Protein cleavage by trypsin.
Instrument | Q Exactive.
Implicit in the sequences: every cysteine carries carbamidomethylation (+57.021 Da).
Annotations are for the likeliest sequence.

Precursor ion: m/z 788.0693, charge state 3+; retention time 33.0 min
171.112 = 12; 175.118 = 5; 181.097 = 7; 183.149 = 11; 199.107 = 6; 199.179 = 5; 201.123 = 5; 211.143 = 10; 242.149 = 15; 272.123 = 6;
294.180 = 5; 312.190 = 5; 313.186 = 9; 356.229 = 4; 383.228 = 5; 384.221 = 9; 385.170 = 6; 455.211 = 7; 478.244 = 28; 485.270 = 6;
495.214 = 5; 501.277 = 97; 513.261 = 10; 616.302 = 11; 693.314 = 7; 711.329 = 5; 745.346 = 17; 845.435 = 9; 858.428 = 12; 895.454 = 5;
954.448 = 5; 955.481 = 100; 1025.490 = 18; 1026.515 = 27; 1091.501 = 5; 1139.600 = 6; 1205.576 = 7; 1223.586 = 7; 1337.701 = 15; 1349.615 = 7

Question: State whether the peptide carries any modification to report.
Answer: Yes, the peptide carries deamidation on N10.

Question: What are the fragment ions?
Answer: 175.12: y1; 501.28: y5; 616.30: y6; 745.35: y7; 858.43: y8; 955.48: y9; 478.24: y9^2; 1026.52: y10; 1139.60: y11; 1337.70: y13; 171.11: b2; 242.15: b3; 313.19: b4; 384.22: b5; 513.26: b6; 954.45: b11; 1025.49: b12; 1223.59: b14; 1205.58: b14-18; 356.23: a5; 485.27: a6; 181.10: int PT-18; 183.15: int PL-28; 199.11: int PT; 211.14: int PL; 272.12: int AAE; 294.18: int PTL-18; 312.19: int PTL; 383.23: int APTL; 385.17: int PTAN(+0.98); 455.21: int PLED

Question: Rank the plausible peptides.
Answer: GLAAAEPTAN(+0.98)GAPTLAPLEDPGATR, 0.90

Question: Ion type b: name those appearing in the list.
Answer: b2, b3, b4, b5, b6, b11, b12 and b14.

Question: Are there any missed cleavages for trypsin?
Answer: Zero missed sites.